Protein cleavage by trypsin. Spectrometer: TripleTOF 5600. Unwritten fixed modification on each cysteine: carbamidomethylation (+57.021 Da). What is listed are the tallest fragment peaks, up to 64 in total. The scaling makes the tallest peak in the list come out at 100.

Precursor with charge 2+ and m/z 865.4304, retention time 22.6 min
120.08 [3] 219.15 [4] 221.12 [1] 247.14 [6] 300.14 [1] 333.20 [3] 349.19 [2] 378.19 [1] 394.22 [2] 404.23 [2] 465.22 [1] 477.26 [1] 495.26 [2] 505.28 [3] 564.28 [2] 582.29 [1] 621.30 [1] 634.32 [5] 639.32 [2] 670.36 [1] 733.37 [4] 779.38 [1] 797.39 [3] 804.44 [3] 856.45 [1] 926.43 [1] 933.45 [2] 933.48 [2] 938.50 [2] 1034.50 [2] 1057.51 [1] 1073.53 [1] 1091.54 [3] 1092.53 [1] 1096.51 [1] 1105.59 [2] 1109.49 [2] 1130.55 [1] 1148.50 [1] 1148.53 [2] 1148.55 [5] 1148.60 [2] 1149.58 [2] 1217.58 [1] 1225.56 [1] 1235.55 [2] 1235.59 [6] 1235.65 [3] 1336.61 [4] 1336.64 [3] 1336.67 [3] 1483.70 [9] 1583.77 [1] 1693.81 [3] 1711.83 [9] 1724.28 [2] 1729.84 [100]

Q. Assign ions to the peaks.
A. y2 +WK at 333.20, y3 +A at 404.23, y4 +T at 505.28, y5 +E at 634.32, y6 +V at 733.37, y7 +A at 804.44, y8 +E at 933.48, y9 +T at 1034.50, y10 +G at 1091.54, y11 +G at 1148.55, y12 +S at 1235.59, y13 +T at 1336.64, y14 +F at 1483.70, b2 +VF at 247.14, b3 +F at 394.22, b4 +T at 495.26, b5 +S at 582.29, b6 +G at 639.32, b8 +GT at 797.39, b9 +E at 926.43, b11 +AV at 1096.51, b12 +E at 1225.56, b15 +TAW at 1583.77, y10-H2O at 1073.53, y11-H2O at 1130.55, y12-H2O at 1217.58, b4-H2O at 477.26, b5-H2O at 564.28, b6-H2O at 621.30, b8-H2O at 779.38, a2 at 219.15, prec-H2O++ at 856.45, prec at 1729.84, F immonium at 120.08, y10 iso1 at 1092.53

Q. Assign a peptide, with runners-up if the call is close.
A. VFFTSGGTEAVETAWK (confidence 90%)

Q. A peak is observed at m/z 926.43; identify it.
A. Assignment for m/z 926.43: b9, i.e. the first 9 residues (VFFTSGGTE), charge 1+.